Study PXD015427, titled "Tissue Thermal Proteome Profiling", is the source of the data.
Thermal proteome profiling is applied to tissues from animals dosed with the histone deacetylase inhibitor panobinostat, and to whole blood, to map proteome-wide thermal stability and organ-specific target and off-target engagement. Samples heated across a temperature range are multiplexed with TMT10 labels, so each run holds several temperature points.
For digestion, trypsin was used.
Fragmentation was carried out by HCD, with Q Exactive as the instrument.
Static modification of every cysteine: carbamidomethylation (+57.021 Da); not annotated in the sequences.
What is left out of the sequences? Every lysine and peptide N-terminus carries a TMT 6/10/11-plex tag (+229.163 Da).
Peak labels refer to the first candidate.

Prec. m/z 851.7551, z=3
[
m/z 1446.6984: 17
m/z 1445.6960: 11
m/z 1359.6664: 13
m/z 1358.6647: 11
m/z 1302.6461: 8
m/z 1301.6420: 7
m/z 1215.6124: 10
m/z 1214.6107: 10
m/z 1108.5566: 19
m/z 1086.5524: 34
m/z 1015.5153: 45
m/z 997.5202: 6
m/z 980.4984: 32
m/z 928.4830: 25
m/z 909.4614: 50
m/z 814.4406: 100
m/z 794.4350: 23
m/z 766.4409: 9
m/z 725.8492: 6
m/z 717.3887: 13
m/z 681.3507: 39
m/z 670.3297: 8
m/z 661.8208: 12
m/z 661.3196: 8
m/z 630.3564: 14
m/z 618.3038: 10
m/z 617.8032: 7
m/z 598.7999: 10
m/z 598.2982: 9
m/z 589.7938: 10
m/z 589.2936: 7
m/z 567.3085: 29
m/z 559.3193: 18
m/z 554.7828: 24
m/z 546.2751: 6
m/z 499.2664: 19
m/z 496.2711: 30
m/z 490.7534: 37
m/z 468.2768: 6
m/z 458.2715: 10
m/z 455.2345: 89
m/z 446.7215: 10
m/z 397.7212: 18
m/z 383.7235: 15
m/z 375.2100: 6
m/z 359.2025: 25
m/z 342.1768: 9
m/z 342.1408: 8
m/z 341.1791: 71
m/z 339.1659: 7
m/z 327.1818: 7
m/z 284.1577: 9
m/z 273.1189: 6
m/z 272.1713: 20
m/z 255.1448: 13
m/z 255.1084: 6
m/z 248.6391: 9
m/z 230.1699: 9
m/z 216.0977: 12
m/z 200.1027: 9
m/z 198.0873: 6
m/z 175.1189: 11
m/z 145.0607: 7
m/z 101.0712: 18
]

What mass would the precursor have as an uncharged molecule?
Take the m/z, subtract 1.00728, multiply what remains by 3, and you get 2552.243 Da.

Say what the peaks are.
  175.1189 y1+
  272.1713 y2+
  359.2025 y3+
  458.2715 y4+
  559.3193 y5+
  630.3564 y6+
  717.3887 y7+
  814.4406 y8+
  928.4830 y9+
  1015.5153 y10+
  1086.5524 y11+
  1214.6107 y12+
  1301.6420 y13+
  1358.6647 y14+
  1445.6960 y15+
  496.2711 b2+
  248.6391 b2++
  567.3085 b3+
  284.1577 b3++
  681.3507 b4+
  341.1791 b4++
  794.4350 b5+
  397.7212 b5++
  909.4614 b6+
  455.2345 b6++
  980.4984 b7+
  490.7534 b7++
  1108.5566 b8+
  554.7828 b8++
  598.2982 b9++
  670.3297 b11++
  255.1448 y2-NH3+
  342.1768 y3-NH3+
  598.7999 y12-H2O++
  446.7215 b6-NH3++
  589.2936 b9-H2O++
  617.8032 b10-H2O++
  661.3196 b11-H2O++
  468.2768 a2+
  766.4409 a5+
  145.0607 int SG
  198.0873 int QS-H2O
  200.1027 int AQ
  216.0977 int QS
  255.1084 int QSG-H2O
  273.1189 int QSG
  101.0712 imm(Q)
  230.1699 tag ion
  589.7938 b9-H2O++ isotope
  661.8208 b11-H2O++ isotope
  1215.6124 y12+ isotope
  1302.6461 y13+ isotope
  1359.6664 y14+ isotope
  1446.6984 y15+ isotope

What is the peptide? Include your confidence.
EHANIDAQSGSQASNPSATVSPR
Probability: 0.99